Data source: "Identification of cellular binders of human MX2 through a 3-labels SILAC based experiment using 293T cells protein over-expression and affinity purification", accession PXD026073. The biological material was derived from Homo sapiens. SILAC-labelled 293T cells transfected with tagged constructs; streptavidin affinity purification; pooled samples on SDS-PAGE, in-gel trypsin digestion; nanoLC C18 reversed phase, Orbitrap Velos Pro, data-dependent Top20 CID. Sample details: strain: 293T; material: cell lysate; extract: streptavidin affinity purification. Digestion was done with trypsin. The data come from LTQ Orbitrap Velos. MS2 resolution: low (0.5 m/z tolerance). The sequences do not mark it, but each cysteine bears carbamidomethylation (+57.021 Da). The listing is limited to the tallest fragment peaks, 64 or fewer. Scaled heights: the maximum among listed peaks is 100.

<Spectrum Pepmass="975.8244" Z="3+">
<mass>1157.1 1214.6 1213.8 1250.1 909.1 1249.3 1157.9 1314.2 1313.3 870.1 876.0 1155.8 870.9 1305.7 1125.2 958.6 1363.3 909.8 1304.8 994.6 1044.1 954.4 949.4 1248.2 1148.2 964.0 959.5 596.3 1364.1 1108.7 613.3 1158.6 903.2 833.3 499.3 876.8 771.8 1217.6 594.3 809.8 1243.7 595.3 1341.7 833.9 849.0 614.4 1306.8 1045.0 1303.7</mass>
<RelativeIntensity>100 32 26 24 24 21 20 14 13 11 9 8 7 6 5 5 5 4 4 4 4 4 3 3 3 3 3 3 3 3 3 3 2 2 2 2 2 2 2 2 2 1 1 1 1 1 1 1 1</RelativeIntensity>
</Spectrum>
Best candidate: SLVQANPEVAM[+15.9949]DSIIHMTQHISPTQR[+6.0201]
Confidence: more likely than not
Runners-up: SLVQANPEVAMDSIIHM[+15.9949]TQHISPTQR[+6.0201] [less likely]
Protein's organism: Homo sapiens | Neutral mass: 2924.451 Da
Fragment annotation, assuming the first: 499.3 = b5, 596.3 = b6-NH3, 613.3 = b6, 614.4 = b6 M+1, 909.1 = y24+++, 954.4 = y8-H2O, 994.6 = y17++, 1044.1 = y18++, 1108.7 = y19++, 1148.2 = y20-H2O++, 1157.1 = y20++, 1249.3 = y22++ or b23-H2O++, 1304.8 = y23-H2O++, 1363.3 = y24++